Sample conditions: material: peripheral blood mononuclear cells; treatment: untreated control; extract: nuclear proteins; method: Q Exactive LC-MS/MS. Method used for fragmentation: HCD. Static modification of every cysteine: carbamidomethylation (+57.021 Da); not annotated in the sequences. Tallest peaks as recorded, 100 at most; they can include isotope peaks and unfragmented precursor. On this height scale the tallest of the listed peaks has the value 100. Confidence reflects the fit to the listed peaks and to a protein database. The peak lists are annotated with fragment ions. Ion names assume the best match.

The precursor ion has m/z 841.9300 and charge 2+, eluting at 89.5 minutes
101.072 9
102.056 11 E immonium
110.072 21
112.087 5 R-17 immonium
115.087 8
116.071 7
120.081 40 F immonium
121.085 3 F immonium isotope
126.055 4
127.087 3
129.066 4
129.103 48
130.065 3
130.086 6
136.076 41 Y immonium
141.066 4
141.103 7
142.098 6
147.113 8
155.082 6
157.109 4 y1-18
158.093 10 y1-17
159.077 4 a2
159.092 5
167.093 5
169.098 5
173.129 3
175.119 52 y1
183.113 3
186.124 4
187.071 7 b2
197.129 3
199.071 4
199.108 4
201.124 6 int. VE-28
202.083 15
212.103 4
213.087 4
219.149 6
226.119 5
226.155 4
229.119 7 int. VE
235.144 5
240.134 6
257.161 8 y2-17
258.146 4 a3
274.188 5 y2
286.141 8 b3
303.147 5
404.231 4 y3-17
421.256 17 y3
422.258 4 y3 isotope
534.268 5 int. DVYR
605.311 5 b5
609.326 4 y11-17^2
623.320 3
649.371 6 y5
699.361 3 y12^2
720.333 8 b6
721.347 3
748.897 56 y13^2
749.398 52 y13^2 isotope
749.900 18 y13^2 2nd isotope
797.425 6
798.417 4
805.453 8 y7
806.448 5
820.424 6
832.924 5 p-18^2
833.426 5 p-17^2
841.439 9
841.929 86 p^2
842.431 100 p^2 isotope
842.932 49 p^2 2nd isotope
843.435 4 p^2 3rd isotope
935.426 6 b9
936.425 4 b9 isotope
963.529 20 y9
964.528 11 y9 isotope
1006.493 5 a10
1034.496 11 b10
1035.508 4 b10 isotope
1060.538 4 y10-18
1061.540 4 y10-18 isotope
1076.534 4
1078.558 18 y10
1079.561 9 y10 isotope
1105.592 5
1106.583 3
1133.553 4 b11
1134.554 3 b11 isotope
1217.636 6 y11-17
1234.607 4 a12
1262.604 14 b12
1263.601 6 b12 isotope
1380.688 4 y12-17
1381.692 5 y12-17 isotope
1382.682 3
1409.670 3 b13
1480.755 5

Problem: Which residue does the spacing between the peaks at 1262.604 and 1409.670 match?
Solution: The gap comes to 147.066. The residue that fits is phenylalanine (F), residue mass 147.068.

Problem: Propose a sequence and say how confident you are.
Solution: ADVYRDGTGVVEFVR
Probability: 99%

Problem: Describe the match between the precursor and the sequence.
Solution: Theory gives m/z 841.9285; the error is then +1.8 ppm.